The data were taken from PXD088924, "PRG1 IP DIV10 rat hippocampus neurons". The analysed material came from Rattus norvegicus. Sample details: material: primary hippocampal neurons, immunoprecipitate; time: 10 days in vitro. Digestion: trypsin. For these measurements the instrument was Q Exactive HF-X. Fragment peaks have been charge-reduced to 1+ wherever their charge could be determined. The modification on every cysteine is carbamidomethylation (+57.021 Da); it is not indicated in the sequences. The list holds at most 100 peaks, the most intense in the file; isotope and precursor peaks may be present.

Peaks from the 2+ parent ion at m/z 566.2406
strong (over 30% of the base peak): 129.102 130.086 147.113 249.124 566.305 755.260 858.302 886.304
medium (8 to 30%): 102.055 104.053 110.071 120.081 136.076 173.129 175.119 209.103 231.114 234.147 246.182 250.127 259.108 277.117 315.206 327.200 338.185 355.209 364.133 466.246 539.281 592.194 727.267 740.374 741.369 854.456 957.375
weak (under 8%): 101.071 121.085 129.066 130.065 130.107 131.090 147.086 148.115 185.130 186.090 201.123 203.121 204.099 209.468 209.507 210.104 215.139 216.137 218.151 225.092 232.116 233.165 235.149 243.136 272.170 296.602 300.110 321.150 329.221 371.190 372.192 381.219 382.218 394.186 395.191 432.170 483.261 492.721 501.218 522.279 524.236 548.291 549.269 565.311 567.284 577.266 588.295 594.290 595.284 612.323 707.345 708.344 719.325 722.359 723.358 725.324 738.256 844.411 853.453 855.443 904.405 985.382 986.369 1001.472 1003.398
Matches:
#1 CRDCYMVK | probable, 95%
PTMs: only the fixed ones; Elemental formula: C45H74N14O14S3; Theoretical neutral mass: 1130.4671 Da; Precursor error: -0.4 ppm; Intensity explained: 39%; Backbone bonds with an ion: 5 of 7; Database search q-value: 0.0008; Organism: Rattus norvegicus; Order taken from the database: C1-D3
Peaks accounted for: 147.113 = y1; 246.182 = y2; 432.170 = b3; 592.194 = b4; 296.602 = b4++; 755.260 = b5; 886.304 = b6; 985.382 = b7; 129.102 = y1-H2O; 130.086 = y1-NH3; 522.279 = y4-H2O; 300.110 = b2-NH3; 727.267 = a5; 858.302 = a6; 957.375 = a7; 104.053 = immonium M; 136.076 = immonium Y; 130.107 = y1-H2O iso1; 131.090 = y1-NH3 iso1; 148.115 = y1 iso1